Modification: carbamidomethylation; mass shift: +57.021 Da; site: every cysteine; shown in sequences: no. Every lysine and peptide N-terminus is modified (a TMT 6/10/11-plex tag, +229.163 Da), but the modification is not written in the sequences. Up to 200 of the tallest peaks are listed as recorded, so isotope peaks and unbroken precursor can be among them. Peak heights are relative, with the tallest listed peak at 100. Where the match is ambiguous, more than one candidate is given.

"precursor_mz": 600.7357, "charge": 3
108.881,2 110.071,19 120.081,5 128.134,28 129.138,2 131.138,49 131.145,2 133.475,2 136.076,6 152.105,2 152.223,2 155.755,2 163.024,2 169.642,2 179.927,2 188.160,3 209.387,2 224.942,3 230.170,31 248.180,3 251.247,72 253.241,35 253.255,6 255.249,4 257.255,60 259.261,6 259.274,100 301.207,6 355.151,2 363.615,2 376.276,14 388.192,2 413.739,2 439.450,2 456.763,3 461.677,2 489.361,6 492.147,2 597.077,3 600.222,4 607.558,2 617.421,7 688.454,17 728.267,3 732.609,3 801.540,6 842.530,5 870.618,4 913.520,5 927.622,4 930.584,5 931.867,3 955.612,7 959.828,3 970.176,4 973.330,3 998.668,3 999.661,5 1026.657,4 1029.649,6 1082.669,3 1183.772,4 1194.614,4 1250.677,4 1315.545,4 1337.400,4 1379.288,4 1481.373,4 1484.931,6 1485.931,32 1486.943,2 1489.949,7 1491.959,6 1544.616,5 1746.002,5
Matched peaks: 131.138: reporter; 230.170: tag ion; 128.134: reporter; 688.454: y4; 376.276: y1; 617.421: y3; 489.361: y2; 1029.649: y7; 801.540: y5; 301.207: b1; 999.661: b5; 930.584: y6; 1183.772: b7; 870.618: b4; 129.138: reporter; 131.145: reporter
Best candidate: ALKVEIAQIK, probability 90%
Mods: only the fixed ones; Monoisotopic mass: 1799.1853 Da; Bond coverage: 8 of 9; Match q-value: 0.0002; Order not shown by the fragments: L2-K3

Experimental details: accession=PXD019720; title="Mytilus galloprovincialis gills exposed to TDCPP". Sample source (organism): Mytilus galloprovincialis. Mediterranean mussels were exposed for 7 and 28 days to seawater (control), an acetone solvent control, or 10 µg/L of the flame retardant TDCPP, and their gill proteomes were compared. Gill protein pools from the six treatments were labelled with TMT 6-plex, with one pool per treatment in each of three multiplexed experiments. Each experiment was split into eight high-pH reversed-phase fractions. Digestion: trypsin. For these measurements the instrument was LTQ Orbitrap Elite.